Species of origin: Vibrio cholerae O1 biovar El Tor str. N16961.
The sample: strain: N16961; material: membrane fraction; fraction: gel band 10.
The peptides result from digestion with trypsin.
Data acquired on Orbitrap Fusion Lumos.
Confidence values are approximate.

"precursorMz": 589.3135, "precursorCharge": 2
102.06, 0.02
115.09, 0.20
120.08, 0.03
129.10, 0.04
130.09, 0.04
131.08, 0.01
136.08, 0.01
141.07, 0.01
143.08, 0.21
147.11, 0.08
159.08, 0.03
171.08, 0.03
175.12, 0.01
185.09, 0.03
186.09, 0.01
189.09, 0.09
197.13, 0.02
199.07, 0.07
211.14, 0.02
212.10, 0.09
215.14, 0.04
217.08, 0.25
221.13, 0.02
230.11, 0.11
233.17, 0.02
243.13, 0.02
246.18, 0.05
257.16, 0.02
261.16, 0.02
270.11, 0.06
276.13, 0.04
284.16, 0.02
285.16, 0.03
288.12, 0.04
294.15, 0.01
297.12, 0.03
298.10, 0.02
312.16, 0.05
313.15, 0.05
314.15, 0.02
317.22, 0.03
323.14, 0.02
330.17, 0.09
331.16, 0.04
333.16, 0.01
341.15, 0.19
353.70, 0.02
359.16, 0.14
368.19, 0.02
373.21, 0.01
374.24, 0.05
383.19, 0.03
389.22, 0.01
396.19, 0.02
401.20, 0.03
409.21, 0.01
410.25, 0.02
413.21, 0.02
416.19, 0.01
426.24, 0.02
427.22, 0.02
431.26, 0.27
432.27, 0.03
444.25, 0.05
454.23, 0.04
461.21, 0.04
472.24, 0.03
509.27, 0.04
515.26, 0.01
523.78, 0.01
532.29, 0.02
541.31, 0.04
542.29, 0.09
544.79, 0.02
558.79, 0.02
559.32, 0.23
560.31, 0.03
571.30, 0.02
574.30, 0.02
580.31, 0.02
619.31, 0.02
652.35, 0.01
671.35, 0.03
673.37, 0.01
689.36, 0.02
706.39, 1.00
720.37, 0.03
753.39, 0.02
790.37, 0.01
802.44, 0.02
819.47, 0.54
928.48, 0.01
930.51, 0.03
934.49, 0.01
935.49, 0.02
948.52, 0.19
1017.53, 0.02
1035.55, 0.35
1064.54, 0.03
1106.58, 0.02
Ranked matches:
- AASEIFQGGAVK (very high, 99%)
Mods: none
Elemental formula: C52H84N14O17
Precursor error: -1.2 ppm
Explained intensity: 85%
Backbone bonds with an ion: 11 of 11
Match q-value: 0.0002
Source protein: Probable D-methionine-binding lipoprotein MetQ (metQ, Q9KTJ7)
Taxon: Vibrio cholerae
Ions assigned:
mz,ion
147.11,y1
246.18,y2
317.22,y3
374.24,y4
431.26,y5
559.32,y6
706.39,y7
353.70,y7^2
819.47,y8
948.52,y9
1035.55,y10
1106.58,y11
143.08,b2
230.11,b3
359.16,b4
472.24,b5
619.31,b6
129.10,y1-H2O
130.09,y1-NH3
542.29,y6-NH3
689.36,y7-NH3
802.44,y8-NH3
930.51,y9-H2O
1017.53,y10-H2O
509.27,y10-H2O^2
544.79,y11-H2O^2
212.10,b3-H2O
341.15,b4-H2O
454.23,b5-H2O
115.09,a2
331.16,a4
444.25,a5
580.31,p-H2O^2
131.08,AS-CO internal
141.07,AS-H2O internal
159.08,AS internal
186.09,QG internal
189.09,SE-CO internal
199.07,SE-H2O internal
215.14,EI-CO internal
217.08,SE internal
233.17,IF-CO internal
243.13,EI internal
261.16,IF internal
270.11,ASE-H2O internal
276.13,FQ internal
285.16,GGAV internal
288.12,ASE internal
312.16,SEI-H2O internal
314.15,QGGA internal
330.17,SEI internal
333.16,FQG internal
389.22,IFQ internal
401.20,ASEI internal
102.06,immonium E
120.08,immonium F